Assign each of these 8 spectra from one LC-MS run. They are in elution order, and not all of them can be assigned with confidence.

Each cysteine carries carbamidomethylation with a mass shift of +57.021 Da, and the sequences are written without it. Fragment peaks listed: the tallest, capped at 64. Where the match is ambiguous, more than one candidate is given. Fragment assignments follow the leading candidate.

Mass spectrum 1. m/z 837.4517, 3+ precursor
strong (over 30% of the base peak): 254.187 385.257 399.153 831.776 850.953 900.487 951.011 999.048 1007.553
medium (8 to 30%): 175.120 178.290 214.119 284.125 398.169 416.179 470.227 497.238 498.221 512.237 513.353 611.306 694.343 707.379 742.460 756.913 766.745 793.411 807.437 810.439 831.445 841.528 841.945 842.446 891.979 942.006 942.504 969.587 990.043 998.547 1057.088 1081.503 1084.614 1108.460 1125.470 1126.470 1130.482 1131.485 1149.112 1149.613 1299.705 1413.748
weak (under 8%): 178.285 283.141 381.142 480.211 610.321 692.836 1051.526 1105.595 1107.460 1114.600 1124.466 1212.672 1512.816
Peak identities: 175.120 -> y1 +R | 385.257 -> y3 +PL | 513.353 -> y4 +K | 742.460 -> y6 +TQ | 841.528 -> y7 +V | 969.587 -> y8 +Q | 1084.614 -> y9 +D | 1212.672 -> y10 +Q | 1299.705 -> y11 +S | 1413.748 -> y12 +N | 707.379 -> y12++ | 1512.816 -> y13 +V | 756.913 -> y13++ | 807.437 -> y14++ +T | 850.953 -> y15++ +S | 900.487 -> y16++ +V | 951.011 -> y17++ +T | 1007.553 -> y18++ +L | 1057.088 -> y19++ +V | 1105.595 -> y20++ +D(-18.01) | 1149.112 -> y21++ +S | 214.119 -> b2 +VN | 398.169 -> b4 +SD(-18.01) | 497.238 -> b5 +V | 610.321 -> b6 +L | 810.439 -> b8 +TV | 841.945 -> y15-H2O++ | 842.446 -> y15-NH3++ | 891.979 -> y16-NH3++ | 942.006 -> y17-H2O++ | 942.504 -> y17-NH3++ | 998.547 -> y18-H2O++ | 999.048 -> y18-NH3++ | 283.141 -> b3-H2O | 284.125 -> b3-NH3 | 381.142 -> b4-NH3 | 480.211 -> b5-NH3 | 694.343 -> b7-NH3 | 793.411 -> b8-NH3 | 831.445 -> p-H2O+++ | 831.776 -> p-NH3+++ | 1149.613 -> y21++ iso1
ID: VNSD(-18.01)VLTVSTVNSQDQVTQKPLR
Reliability: moderate
Not ruled out: VNS(-18.01)DVLTVSTVNSQDQVTQKPLR (very low)
The site of the modification is ambiguous.

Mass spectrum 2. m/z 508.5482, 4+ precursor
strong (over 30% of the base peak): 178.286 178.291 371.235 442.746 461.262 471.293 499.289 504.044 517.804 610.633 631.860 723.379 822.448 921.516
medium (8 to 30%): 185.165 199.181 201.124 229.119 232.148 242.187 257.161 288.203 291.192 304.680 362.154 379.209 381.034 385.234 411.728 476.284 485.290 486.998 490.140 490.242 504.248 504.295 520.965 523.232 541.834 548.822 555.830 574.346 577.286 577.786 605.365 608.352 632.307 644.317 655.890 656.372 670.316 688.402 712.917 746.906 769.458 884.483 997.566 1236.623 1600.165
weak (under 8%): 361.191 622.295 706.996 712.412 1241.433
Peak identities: 471.293 -> y4 | 608.352 -> y5 +H | 304.680 -> y5++ | 723.379 -> y6 +D | 822.448 -> y7 +V | 411.728 -> y7++ | 921.516 -> y8 +V | 461.262 -> y8++ | 517.804 -> y9++ +I | 574.346 -> y10++ +L | 631.860 -> y11++ +D | 688.402 -> y12++ +L | 257.161 -> b4++ | 656.372 -> b5 +E(+14.02) | 769.458 -> b6 +L | 385.234 -> b6++ | 884.483 -> b7 +D | 442.746 -> b7++ | 997.566 -> b8 +L | 499.289 -> b8++ | 555.830 -> b9++ +I | 605.365 -> b10++ +V | 712.412 -> b12++ +VD | 520.965 -> b13+++ +H | 504.044 -> p-H2O++++ | 504.295 -> p-NH3++++ | 201.124 -> internal LD-CO | 229.119 -> internal LD | 242.187 -> internal KL | 712.917 -> b12++ iso1
ID: RKLDE(+14.02)LDLIVVDHPQVK
Reliability: moderate

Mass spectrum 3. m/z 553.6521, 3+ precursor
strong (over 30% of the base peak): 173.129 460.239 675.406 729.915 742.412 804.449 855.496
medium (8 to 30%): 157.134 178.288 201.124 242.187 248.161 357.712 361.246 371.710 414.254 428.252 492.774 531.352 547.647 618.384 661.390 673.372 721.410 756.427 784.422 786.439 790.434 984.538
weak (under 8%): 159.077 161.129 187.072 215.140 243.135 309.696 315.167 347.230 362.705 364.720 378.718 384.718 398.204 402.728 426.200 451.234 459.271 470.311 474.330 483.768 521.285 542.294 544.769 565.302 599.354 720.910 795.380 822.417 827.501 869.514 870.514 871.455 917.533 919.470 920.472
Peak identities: none made
ID: unassigned

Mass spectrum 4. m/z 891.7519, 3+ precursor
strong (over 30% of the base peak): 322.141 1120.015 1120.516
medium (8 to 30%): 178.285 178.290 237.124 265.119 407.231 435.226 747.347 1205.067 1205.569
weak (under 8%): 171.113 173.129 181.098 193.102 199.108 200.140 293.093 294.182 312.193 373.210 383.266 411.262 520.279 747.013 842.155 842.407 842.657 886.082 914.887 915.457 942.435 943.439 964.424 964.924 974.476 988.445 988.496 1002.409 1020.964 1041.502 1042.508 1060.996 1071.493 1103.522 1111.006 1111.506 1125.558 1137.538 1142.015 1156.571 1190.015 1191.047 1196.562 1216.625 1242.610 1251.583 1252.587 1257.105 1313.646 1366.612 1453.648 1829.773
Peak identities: 373.210 -> y3 +PEK | 520.279 -> y4 +F | 974.476 -> y8 | 1137.538 -> y9 +Y | 1251.583 -> y10 +N | 1366.612 -> y11 +N(+0.98) | 1453.648 -> y12 +S | 914.887 -> y15++ +TNC | 964.424 -> y16++ +V | 1020.964 -> y17++ +I | 1071.493 -> y18++ +T | 1120.015 -> y19++ +P | 1205.067 -> y21++ +GL | 265.119 -> b2 +TY | 322.141 -> b3 +G | 435.226 -> b4 +L | 1120.516 -> y9-NH3 | 1111.006 -> y19-H2O++ | 1111.506 -> y19-NH3++ | 1196.562 -> y21-NH3++ | 1142.015 -> b20-H2O++ | 1191.047 -> b21-NH3++ | 237.124 -> a2 | 407.231 -> a4 | 886.082 -> p-NH3+++ | 171.113 -> internal GL | 181.098 -> internal PT-H2O | 199.108 -> internal PT | 294.182 -> internal LPT-H2O | 312.193 -> internal LPT | 411.262 -> internal PTIV | 964.924 -> y16++ iso1 | 1205.569 -> y21++ iso1 | 1252.587 -> y10 iso1
ID: TYGLPTIVTNCSN(+0.98)NYGPYHFPEK
Reliability: high
Not ruled out: TYGLPTIVTNCSNN(+0.98)YGPYHFPEK (very low)
The site of the modification is ambiguous.

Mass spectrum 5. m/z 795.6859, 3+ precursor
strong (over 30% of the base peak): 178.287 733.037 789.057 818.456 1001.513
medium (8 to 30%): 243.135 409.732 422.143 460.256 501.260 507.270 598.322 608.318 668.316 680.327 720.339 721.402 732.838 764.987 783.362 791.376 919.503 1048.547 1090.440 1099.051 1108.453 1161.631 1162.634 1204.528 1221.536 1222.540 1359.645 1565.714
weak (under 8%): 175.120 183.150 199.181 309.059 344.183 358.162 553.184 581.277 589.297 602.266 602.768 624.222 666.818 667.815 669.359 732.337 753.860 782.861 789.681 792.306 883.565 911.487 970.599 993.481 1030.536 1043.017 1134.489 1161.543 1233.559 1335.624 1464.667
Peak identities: 175.120 -> y1 +R | 589.297 -> y5 | 720.339 -> y6 +M | 791.376 -> y7 +A | 1001.513 -> y9 +PL | 501.260 -> y9++ | 1161.543 -> y10 +C | 581.277 -> y10++ | 1359.645 -> y12 +PT | 680.327 -> y12++ | 753.860 -> y13++ +F | 792.306 -> b7 | 789.681 -> p-H2O+++
ID: ENSMACVSFPTCPLAMAE(+14.02)AER
Reliability: very low
Not ruled out: ENSMACVSFPTCPLAMAEAE(+14.02)R (very low)
The site of the modification is ambiguous.

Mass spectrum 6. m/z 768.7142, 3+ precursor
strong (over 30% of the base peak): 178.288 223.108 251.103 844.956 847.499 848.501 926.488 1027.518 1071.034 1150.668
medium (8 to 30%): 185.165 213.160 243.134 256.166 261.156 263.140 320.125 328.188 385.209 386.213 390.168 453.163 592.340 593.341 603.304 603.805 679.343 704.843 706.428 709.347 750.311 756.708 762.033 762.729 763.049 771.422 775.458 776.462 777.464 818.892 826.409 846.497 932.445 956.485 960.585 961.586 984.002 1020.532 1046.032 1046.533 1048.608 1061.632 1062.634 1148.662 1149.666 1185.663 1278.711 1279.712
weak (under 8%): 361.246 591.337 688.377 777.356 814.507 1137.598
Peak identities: 261.156 -> y2 +NK | 814.507 -> y7 | 1048.608 -> y9 +AY | 1185.663 -> y10 +H | 593.341 -> y10++ | 771.422 -> y13++ +DQL | 844.956 -> y14++ +F | 926.488 -> y15++ +Y | 984.002 -> y16++ +D | 1027.518 -> y17++ +S | 1071.034 -> y18++ +S | 251.103 -> b2 +YS | 453.163 -> b4 +SD | 320.125 -> b3-H2O | 223.108 -> a2 | 328.188 -> internal AIE(+14.02)
ID: YSSDYFDQLHAYAIE(+14.02)LINK
Reliability: moderate

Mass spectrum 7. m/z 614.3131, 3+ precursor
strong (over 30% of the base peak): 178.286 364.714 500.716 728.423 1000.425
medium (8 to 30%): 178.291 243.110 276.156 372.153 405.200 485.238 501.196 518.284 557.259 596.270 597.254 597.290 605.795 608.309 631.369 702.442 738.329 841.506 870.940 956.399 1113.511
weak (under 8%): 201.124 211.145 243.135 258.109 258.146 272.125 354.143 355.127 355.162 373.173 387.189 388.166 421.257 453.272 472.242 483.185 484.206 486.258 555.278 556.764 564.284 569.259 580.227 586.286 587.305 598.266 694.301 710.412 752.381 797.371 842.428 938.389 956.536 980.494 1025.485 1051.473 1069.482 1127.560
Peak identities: 276.156 -> y2 +EK | 405.200 -> y3 +E | 518.284 -> y4 +L | 631.369 -> y5 +L | 728.423 -> y6 +P | 364.714 -> y6++ | 841.506 -> y7 +L | 421.257 -> y7++ | 956.536 -> y8 +D | 272.125 -> b3 +VGD | 373.173 -> b4 +T | 472.242 -> b5 +V | 738.329 -> b7 +IE(+23.96) | 1000.425 -> b9 +FD | 1113.511 -> b10 +L | 258.146 -> y2-H2O | 387.189 -> y3-H2O | 710.412 -> y6-H2O | 355.162 -> b4-H2O | 608.309 -> p-H2O+++ | 201.124 -> internal TV | 211.145 -> internal LP | 243.135 -> internal LE | 453.272 -> internal PLLE
ID: VGDTVIEFDLPLLEEK with an aluminium ion in place of three protons (+23.958 Da); the site is not settled
Reliability: high

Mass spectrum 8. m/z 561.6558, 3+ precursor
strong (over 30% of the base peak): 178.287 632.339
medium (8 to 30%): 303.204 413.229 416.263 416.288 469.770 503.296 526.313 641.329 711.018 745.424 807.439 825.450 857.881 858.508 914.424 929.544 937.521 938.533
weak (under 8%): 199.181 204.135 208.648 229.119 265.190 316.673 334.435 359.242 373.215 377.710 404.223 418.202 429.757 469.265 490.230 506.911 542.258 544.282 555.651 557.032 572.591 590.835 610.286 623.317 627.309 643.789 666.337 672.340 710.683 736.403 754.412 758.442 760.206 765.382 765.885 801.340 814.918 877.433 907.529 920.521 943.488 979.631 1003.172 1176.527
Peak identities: none made
ID: unidentified

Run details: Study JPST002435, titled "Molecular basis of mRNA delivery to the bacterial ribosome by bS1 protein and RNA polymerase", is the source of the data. The sample was taken from Escherichia coli. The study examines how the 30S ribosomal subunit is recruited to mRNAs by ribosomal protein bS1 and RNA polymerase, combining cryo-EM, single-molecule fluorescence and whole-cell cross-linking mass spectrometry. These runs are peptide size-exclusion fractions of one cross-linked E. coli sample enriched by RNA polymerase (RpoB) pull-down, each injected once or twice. Whole-cell cross-linking of E. coli, RpoB pull-down, digestion, peptide size-exclusion chromatography fractionation; LC-MS/MS on Orbitrap Fusion Lumos. Protease for the digest: trypsin. Recorded with HCD fragmentation (instrument: Orbitrap Fusion Lumos).